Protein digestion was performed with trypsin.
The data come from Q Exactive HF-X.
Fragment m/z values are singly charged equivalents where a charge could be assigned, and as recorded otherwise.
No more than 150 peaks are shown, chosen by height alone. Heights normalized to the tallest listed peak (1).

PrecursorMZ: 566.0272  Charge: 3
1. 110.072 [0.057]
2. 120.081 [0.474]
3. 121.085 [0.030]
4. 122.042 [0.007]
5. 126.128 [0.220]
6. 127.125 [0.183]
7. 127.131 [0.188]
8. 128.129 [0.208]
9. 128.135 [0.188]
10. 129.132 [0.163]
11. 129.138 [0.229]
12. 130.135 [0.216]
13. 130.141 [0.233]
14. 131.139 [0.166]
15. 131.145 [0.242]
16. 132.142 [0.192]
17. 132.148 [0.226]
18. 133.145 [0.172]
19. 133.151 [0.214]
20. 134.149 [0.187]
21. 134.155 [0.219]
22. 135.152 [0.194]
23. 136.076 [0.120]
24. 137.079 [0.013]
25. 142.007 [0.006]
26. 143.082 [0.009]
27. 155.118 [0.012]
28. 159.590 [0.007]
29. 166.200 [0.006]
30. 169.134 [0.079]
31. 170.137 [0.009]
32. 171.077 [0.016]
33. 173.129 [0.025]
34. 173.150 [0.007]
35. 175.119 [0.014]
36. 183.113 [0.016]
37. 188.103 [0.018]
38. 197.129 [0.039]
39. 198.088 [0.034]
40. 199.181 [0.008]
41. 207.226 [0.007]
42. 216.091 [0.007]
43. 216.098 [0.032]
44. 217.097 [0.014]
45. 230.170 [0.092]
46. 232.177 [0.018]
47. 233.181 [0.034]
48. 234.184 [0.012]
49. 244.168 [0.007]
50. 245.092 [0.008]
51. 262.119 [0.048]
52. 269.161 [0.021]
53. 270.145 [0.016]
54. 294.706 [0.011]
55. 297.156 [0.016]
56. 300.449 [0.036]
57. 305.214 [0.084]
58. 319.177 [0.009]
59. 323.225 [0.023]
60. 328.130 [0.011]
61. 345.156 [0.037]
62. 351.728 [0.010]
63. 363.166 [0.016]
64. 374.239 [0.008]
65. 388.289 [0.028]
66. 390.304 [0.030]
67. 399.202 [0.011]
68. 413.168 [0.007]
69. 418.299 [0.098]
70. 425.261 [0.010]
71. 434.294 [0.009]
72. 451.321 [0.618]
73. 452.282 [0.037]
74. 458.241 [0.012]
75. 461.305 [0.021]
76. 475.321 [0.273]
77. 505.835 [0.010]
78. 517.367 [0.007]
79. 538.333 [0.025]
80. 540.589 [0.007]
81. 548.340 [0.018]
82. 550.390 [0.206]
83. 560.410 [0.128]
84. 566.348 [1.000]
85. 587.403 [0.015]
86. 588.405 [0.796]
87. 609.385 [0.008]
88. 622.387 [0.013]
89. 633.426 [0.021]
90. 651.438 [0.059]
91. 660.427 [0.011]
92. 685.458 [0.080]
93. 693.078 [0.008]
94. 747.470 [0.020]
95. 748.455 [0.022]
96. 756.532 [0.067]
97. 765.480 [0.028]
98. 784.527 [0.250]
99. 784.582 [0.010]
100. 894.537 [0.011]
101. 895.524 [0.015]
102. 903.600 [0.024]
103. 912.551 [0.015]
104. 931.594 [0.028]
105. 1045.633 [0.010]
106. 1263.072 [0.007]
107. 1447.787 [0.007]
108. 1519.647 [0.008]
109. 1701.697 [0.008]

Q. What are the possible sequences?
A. [TMTpro]-LGLPVFNTVK[TMTpro] 99%

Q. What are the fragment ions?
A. 451.321 -> y1 | 550.390 -> y2 | 651.438 -> y3 | 765.480 -> y4 | 912.551 -> y5 | 418.299 -> b1 | 475.321 -> b2 | 588.405 -> b3 | 685.458 -> b4 | 784.527 -> b5 | 931.594 -> b6 | 1045.633 -> b7 | 434.294 -> y1-NH3 | 633.426 -> y3-H2O | 747.470 -> y4-H2O | 748.455 -> y4-NH3 | 374.239 -> y4-H2O++ | 894.537 -> y5-H2O | 895.524 -> y5-NH3 | 390.304 -> a1 | 560.410 -> a3 | 756.532 -> a5 | 903.600 -> a6 | 169.134 -> int. PV-CO | 188.103 -> int. NT-CO | 197.129 -> int. PV | 198.088 -> int. NT-H2O | 216.098 -> int. NT | 262.119 -> int. FN | 345.156 -> int. FNT-H2O | 363.166 -> int. FNT | 458.241 -> int. PVFN | 120.081 -> imm. F | 305.214 -> whole tag | 126.128 -> reporter ion | 127.125 -> reporter ion | 127.131 -> reporter ion | 128.129 -> reporter ion | 128.135 -> reporter ion | 129.132 -> reporter ion | 129.138 -> reporter ion | 130.135 -> reporter ion | 130.141 -> reporter ion | 131.139 -> reporter ion | 131.145 -> reporter ion | 132.142 -> reporter ion | 132.148 -> reporter ion | 133.145 -> reporter ion | 133.151 -> reporter ion | 134.149 -> reporter ion | 134.155 -> reporter ion | 135.152 -> reporter ion | 121.085 -> imm. F iso1 | 170.137 -> int. PV-CO iso1

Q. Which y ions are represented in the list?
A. y1, y2, y3, y4 and y5.

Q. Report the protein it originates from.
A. Succinate--CoA ligase [ADP/GDP-forming] subunit alpha, mitochondrial (SUCLG1, P53597), residues 96 to 105.